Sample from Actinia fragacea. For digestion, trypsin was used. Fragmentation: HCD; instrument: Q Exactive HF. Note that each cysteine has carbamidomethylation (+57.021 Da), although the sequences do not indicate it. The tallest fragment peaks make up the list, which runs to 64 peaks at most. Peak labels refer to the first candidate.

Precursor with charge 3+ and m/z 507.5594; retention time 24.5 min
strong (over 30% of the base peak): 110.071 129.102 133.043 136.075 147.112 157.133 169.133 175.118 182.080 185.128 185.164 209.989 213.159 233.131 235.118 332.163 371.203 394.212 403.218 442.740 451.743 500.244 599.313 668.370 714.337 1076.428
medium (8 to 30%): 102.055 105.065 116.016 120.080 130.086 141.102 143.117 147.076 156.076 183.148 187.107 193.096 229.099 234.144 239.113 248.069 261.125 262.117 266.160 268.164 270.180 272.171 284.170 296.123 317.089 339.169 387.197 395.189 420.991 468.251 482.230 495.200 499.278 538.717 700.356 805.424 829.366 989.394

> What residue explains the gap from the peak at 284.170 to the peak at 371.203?
The observed gap, 87.033, agrees with the residue mass of serine (S), 87.032.

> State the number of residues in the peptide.
Peptide length = 13 residues.

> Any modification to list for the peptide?
Yes. Reportable: oxidation on M1.

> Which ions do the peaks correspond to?
147.112 y1 +K, 284.170 y2 +H, 371.203 y3 +S, 500.244 y4 +E, 599.313 y5 +V, 714.337 y6 +D, 829.366 y7 +D, 989.394 y8 +C, 495.200 y8(2+), 1076.428 y9 +S, 538.717 y9(2+), 261.125 b2 +M(ox)I, 332.163 b3 +A, 129.102 y1-18, 130.086 y1-17, 266.160 y2-18, 482.230 y4-18, 268.164 b3-64, 233.131 a2, 102.055 immonium E, 110.071 immonium H, 133.043 immonium C(cam)

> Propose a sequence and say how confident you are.
M(ox)IALSCDDVESHK
Estimated probability: 0.99

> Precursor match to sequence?
Compared with the calculated m/z (507.5622), the error amounts to -5.5 ppm.